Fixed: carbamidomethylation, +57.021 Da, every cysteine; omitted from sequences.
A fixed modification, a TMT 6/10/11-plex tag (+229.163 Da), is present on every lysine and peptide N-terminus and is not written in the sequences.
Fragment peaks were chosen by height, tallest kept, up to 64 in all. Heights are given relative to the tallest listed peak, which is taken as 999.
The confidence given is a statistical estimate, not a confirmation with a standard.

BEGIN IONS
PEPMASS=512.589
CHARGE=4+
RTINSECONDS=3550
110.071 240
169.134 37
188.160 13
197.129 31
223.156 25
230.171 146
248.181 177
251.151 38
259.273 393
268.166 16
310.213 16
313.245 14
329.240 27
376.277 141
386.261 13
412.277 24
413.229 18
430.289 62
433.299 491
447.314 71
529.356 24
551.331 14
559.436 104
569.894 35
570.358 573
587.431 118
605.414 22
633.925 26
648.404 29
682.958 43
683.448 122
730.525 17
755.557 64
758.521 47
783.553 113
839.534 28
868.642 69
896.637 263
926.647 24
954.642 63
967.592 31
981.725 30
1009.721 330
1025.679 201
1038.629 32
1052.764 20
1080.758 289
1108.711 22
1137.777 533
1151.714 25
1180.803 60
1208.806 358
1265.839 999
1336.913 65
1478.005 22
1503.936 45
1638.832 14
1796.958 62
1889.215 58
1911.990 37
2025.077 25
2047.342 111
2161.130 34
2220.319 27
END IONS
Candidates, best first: {"KPVILAGAGVLHGK": "firm, 99%"}
Elemental formula: C87[13C]12H170N21[15N]3O21 | Explained intensity: 70% | Bond coverage: 12 of 13 | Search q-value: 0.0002 | Source protein: Acetolactate synthase large subunit (ilvB, P37251) | Position in protein: 219-232 | Protein's organism: Bacillus subtilis
What each peak is:
1265.839  b9
570.358  y3
1137.777  b7
433.299  y2
1009.721  b5
1080.758  b6
896.637  b4
110.071  immonium H
230.171  whole tag
376.277  y1
683.448  y4
587.431  b1
783.553  b3
2047.342  precursor
559.436  a1
868.642  a4
755.557  a3
682.958  b10^2
251.151  internal-LH
169.134  internal-PV-CO
1038.629  y9
197.129  internal-PV
967.592  y8
981.725  a5
839.534  y6
223.156  internal-LH-CO
1151.714  y10
1478.005  b11
1052.764  a6
310.213  internal-PVI

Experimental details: The sample derives from Bacillus subtilis PY79. Experimental condition: strain: PY79; material: mature spores; extract: high pH reversed-phase peptide fraction; fraction: 8. The sample was digested using trypsin. The spectra were recorded on Orbitrap Fusion.